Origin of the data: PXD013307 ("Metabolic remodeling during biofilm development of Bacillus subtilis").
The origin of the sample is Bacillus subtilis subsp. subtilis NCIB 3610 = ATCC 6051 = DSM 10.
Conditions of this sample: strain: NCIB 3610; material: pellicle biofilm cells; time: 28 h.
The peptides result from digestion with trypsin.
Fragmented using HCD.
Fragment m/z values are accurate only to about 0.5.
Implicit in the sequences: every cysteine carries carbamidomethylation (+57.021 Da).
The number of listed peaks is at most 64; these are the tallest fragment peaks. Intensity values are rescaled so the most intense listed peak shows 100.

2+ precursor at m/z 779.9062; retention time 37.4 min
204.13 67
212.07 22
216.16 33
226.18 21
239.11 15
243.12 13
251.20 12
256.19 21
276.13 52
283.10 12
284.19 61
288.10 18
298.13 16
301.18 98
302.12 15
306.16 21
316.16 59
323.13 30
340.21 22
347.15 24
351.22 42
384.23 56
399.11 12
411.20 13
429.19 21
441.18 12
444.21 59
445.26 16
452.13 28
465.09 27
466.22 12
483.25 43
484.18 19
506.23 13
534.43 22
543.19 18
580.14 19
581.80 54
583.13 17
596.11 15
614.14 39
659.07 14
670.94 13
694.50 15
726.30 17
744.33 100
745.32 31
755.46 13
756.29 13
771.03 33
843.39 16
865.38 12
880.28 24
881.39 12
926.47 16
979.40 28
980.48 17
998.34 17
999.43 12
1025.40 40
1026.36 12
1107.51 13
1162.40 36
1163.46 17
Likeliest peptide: GILLHCDAVQTFGK
Probability correct: 0.99
Other contenders: -
PTMs: only the fixed ones
Formula: C69H111N19O20S
Precursor mass error: +0.3 ppm
Protein: Putative cysteine desulfurase NifS (nifS, P38033)
Location: 168-181
Order not shown by the fragments: G1-L3, D7-A8, G13-K14
Fragment matches: 204.13 y2, 351.22 y3, 452.13 y4, 580.14 y5, 865.38 y8, 1025.40 y9, 1162.40 y10, 581.80 y10^2+, 284.19 b3, 534.43 b5, 694.50 b6, 880.28 b8, 979.40 b9, 1107.51 b10, 256.19 a3, 506.23 a5, 771.03 p-H2O^2+, 881.39 b8 13C, 980.48 b9 13C, 1026.36 y9 13C, 1163.46 y10 13C